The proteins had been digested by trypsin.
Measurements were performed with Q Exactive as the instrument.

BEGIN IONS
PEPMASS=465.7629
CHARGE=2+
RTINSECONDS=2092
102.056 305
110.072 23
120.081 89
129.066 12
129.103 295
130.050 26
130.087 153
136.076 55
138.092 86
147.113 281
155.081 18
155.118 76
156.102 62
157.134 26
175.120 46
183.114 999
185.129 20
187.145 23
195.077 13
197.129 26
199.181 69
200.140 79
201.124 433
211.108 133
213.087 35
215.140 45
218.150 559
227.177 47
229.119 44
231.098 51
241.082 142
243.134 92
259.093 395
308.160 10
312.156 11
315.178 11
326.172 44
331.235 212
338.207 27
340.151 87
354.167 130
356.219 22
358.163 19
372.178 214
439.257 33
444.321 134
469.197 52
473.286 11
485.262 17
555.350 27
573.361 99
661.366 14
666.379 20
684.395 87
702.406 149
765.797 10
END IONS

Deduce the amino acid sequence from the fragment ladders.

Precursor m/z 465.7629 at 2+ works out to 929.511 Da neutral mass.

y series, read from the C-terminus, starting from water plus a proton (19.018):
y1 147.113: +128.095 = K
y2 218.150: +71.037 = A
y3 331.235: +113.085 = L/I
y4 444.321: +113.086 = L/I
y5 573.361: +129.040 = E
y6 702.406: +129.045 = E
Gap between the last y ion and the whole peptide (MH+): 228.11 = a gap consistent with D + L/I, or E + V, or M + P

From a start of one proton (1.007), the b ions read from the N-terminal end:
b2 229.119: +228.112 = a gap consistent with D + L/I, or E + V, or M + P
b3 358.163: +129.044 = E

Putting the steps together: <gap 228.112>EELLAK. This is not a full sequence. L is written for L/I.

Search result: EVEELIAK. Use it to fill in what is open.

- EV: calculated 228.111, observed 228.112
Whole peptide: calculated 929.507 Da, measured 929.511.

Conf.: near certain, 99%
Explained peaks: 147.113 [y(1)], 218.150 [y(2)], 331.235 [y(3)], 444.321 [y(4)], 573.361 [y(5)], 702.406 [y(6)], 229.119 [b(2)], 358.163 [b(3)], 129.103 [y(1)-18], 130.087 [y(1)-17], 200.140 [y(2)-18], 555.350 [y(5)-18], 684.395 [y(6)-18], 211.108 [b(2)-18], 340.151 [b(3)-18], 469.197 [b(4)-18], 102.056 [a(1)], 201.124 [a(2)], 157.134 [internal-IA-28], 185.129 [internal-IA], 199.181 [internal-LI-28], 215.140 [internal-EL-28], 227.177 [internal-LI], 231.098 [internal-EE-28], 241.082 [internal-EE-18], 243.134 [internal-EL], 259.093 [internal-EE], 338.207 [internal-ELI-18], 354.167 [internal-EEL-18], 356.219 [internal-ELI], 372.178 [internal-EEL], 485.262 [internal-EELI]